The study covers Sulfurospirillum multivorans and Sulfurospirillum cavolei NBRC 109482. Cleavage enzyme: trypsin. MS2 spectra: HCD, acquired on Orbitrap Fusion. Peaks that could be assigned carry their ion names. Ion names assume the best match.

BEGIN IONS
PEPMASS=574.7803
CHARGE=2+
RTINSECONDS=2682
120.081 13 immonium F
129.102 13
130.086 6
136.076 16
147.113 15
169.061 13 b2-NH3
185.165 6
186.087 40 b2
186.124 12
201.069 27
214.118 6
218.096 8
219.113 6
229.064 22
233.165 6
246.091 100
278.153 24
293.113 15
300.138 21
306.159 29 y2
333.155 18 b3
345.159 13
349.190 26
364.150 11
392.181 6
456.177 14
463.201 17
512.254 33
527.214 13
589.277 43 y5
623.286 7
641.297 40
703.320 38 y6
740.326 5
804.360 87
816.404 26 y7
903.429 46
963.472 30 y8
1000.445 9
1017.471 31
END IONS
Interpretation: GQFLNPADMR, 99%
Modifications: none
Share of listed intensity explained: 27%
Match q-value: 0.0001
Source protein: 2-dehydro-3-deoxyphosphooctonate aldolase (kdsA, A0AA86E3C9)
Organism: Sulfurospirillum multivorans
Neutral mass: 1147.546 Da
Probably co-isolated: MNVYEYAMK [z=2] - y1 147.113, b2 246.091, y2 278.153, b3 345.159, y3 349.190, y4 512.254, y5 641.297, y6 804.360, y7 903.429, y8 1017.471